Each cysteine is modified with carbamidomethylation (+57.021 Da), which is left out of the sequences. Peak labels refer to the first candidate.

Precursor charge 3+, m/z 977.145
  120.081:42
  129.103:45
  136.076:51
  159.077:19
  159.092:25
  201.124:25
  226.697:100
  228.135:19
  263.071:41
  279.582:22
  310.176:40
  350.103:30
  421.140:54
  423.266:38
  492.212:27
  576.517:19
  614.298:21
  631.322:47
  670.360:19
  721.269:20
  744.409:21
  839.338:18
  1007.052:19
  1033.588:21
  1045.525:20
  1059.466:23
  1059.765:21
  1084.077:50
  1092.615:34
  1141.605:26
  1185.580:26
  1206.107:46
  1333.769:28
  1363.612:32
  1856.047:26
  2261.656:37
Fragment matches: 310.18 (y2); 423.27 (y3); 1092.62 (y9); 1084.08 (y18(2+)); 159.08 (b2); 421.14 (b4); 129.10 (y1-18); 350.10 (int. SM[Oxidation]D); 721.27 (int. PDYSEE); 136.08 (immonium Y); 159.09 (immonium W)
Rank 1: ASM[Oxidation]DVENPDYSEEILKGELAWIIYK
Probability: 0.90
Modified residues: oxidation on M3; Molecular formula: C132H201N29O44S; Calculated monoisotopic mass: 2928.4103 Da; Share of listed intensity explained: 35%; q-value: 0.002

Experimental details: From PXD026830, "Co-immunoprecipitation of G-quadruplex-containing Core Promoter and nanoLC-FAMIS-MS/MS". This one is from Homo sapiens. Experimental condition: strain: HEK293T; material: nuclear extract; extract: pull-down with biotinylated G4-containing core promoter DNA; treatment: TMPyP4; dose: 20 µM. Protease: trypsin. How were the spectra acquired? On Orbitrap Exploris 480, using HCD.